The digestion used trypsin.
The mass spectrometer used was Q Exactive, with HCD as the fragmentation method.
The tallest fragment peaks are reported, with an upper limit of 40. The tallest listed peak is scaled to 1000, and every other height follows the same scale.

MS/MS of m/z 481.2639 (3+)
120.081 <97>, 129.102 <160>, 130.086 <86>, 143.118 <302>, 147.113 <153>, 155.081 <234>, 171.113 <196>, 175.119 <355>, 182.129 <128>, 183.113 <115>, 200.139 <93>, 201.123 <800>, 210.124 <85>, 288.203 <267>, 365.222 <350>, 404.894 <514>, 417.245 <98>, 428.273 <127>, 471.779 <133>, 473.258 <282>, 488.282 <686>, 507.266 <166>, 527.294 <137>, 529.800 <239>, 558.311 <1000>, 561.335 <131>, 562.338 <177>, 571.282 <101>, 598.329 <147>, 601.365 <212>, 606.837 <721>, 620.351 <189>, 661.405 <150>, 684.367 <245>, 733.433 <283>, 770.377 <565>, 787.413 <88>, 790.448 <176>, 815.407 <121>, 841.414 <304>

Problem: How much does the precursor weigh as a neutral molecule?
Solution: M = (m/z − 1.00728) × 3 = 1440.770 Da.

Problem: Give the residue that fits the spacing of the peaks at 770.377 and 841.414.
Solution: The separation is 71.037, consistent with alanine (A) at residue mass 71.037.

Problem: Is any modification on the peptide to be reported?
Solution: No.

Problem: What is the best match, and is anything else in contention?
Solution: ERGLAAGDAIAEIR
Certainty: 99%

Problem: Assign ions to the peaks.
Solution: 175.119 -> y1, 288.203 -> y2, 417.245 -> y3, 488.282 -> y4, 527.294 -> b5, 598.329 -> b6, 601.365 -> y5, 770.377 -> b8, 841.414 -> b9

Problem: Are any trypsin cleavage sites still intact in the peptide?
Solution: 1, C-terminal to R2.

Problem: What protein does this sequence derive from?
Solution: Dual specificity protein phosphatase 23 (DUSP23, Q9BVJ7), residues 113 to 126.